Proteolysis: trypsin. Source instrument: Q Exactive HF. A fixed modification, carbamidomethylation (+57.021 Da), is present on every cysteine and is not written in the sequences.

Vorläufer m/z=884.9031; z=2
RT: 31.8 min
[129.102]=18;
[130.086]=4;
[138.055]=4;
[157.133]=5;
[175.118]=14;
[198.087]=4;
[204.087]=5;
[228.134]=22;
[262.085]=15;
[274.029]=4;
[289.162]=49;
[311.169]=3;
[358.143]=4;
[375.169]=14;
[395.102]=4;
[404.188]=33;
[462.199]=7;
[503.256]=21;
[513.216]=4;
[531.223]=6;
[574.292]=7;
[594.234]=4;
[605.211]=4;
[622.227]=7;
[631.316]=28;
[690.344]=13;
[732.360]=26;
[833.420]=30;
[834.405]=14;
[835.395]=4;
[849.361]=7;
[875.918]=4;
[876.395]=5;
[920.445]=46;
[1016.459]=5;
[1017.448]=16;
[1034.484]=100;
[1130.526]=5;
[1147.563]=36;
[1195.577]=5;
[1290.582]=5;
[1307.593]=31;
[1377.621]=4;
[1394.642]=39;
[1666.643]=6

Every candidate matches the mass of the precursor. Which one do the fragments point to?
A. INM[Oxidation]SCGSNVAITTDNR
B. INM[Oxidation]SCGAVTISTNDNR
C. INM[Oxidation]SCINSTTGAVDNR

Answer: C

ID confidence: 99%
Fragment ions:
| m/z | ion |
|---|---|
| 1034.484 | y10 |
| 289.162 | y2 |
| 920.445 | y9 |
| 1394.642 | y13 |
| 1147.563 | y11 |
| 404.188 | y3 |
| 1307.593 | y12 |
| 833.420 | y8 |
| 631.316 | y6 |
| 732.360 | y7 |
| 228.134 | b2 |
| 503.256 | y4 |
| 1017.448 | y10-NH3 |
| 262.085 | int. NM[Oxidation] |
| 375.169 | b3 |
| 175.118 | y1 |
| 622.227 | b5 |
| 574.292 | y5 |
| 462.199 | b4 |
| 849.361 | b7 |
| 876.395 | p-NH3^2 |
| 1130.526 | y11-NH3 |
| 1290.582 | y12-NH3 |
| 1016.459 | y10-H2O |
| 605.211 | b5-NH3 |
| 395.102 | int. M[Oxidation]SC |
| 1377.621 | y13-NH3 |
| 358.143 | b3-NH3 |
| 594.234 | a5 |
| 311.169 | b3-CH4SO |